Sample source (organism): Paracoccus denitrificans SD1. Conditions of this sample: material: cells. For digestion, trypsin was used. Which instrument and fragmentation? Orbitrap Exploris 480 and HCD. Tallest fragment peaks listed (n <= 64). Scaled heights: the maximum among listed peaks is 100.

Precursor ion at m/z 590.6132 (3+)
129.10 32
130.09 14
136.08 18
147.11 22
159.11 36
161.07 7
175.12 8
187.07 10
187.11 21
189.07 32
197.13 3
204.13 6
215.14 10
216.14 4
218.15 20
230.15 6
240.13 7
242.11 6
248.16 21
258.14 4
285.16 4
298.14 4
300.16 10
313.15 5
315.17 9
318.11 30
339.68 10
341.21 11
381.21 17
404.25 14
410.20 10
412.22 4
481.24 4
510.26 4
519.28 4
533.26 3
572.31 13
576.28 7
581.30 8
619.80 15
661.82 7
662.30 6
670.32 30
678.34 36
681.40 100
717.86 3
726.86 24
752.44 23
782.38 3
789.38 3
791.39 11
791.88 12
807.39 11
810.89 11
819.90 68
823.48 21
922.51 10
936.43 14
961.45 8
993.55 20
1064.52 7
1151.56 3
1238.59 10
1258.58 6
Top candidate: MGELTSSKEEPAEYAK
Confidence: near certain
Next best: nothing close
PTMs: none
Chemical formula: C75H120N18O29S
Intensity explained: 55%
Protein match: Phasin (Pden_0959, A1B0M6)
Species: Paracoccus denitrificans
Order not fixed by the main ion series: P11-A12
Assigned peaks:
129.10	y1-H2O
130.09	y1-NH3
136.08	Y immonium
147.11	y1
161.07	a2
187.07	internal GE
189.07	b2
197.13	internal LT-H2O
215.14	internal LT
216.14	internal SK
218.15	y2
298.14	internal EPA
300.16	internal GEL
318.11	b3
339.68	y6²⁺
381.21	y3
510.26	y4
576.28	y10²⁺
619.80	y11²⁺
670.32	y12²⁺
678.34	y6
717.86	y13-H2O²⁺
726.86	y13²⁺
782.38	y14-H2O²⁺
789.38	y7-H2O
791.39	y14²⁺
807.39	y7
810.89	y15-H2O²⁺
819.90	y15²⁺
936.43	y8
1064.52	y9
1151.56	y10
1238.59	y11
Probable co-eluting peptide: SVATAAPAAAPVR/2 at m/z 591.33, with y1 175.12, b2 187.11, b3 258.14, y7 681.40, y8 752.44, y9 823.48